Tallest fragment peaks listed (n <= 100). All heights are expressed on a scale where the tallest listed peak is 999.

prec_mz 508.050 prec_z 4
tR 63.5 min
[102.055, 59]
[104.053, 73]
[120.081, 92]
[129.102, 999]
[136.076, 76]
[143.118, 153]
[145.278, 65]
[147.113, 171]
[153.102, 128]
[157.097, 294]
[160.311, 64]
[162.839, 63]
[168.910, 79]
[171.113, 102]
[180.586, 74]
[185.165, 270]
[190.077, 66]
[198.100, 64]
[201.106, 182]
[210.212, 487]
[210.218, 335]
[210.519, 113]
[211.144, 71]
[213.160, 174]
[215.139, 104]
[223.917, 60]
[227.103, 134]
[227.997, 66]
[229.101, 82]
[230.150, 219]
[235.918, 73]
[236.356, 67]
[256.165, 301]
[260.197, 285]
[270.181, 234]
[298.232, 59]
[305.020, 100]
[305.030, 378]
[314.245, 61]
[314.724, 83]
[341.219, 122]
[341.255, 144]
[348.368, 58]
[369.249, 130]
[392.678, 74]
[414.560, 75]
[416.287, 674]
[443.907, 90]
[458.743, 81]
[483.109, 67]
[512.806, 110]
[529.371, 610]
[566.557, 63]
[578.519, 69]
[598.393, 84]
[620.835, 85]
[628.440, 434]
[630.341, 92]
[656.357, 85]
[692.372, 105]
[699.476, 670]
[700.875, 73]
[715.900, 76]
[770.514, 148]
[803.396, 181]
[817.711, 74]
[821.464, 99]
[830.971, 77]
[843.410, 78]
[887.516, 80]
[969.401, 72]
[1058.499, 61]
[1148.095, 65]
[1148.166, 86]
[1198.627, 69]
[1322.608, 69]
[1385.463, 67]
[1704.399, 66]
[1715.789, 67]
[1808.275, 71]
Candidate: VGVLTKPSLEM[Oxidation]SAAVLGVLK via the M+1 peak
Confidence in the match: very high
Not ruled out: n/a
Modified residues: oxidation on M11
Molecular formula: C91H162N22O27S
Intensity explained: 59%
Fragment ions: imm E 102.06, imm M 104.05, a2 129.10, int AV-CO 143.12, y1 147.11, b2 157.10, int AV 171.11, int VL-CO 185.17, int VL 213.16, int LT 215.14, int TK 230.15, b3 256.17, y2 260.20, int GVL 270.18, y6 2+ 314.72, int AVLG 341.22, y3-H2O 341.26, b4 369.25, y4 416.29, b10 2+ 512.81, y5 529.37, b6 598.39, b12-H2O 2+ 620.84, y6 628.44, b13-H2O 2+ 656.36, y7 699.48, b14 2+ 700.88, y14 2+ 715.90, y8 770.51, y16-H2O 2+ 821.46

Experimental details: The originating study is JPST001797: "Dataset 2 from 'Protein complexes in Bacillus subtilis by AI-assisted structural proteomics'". The sample analysed here came from Bacillus subtilis subsp. subtilis str. 168. Conditions of this sample: strain: 168; material: cell debris (insoluble fraction); treatment: in-cell crosslinking with DSSO; fraction: SCX 3, SEC 7. The protein sample was treated with trypsin for digestion. Tandem mass spectra were obtained on Q Exactive HF.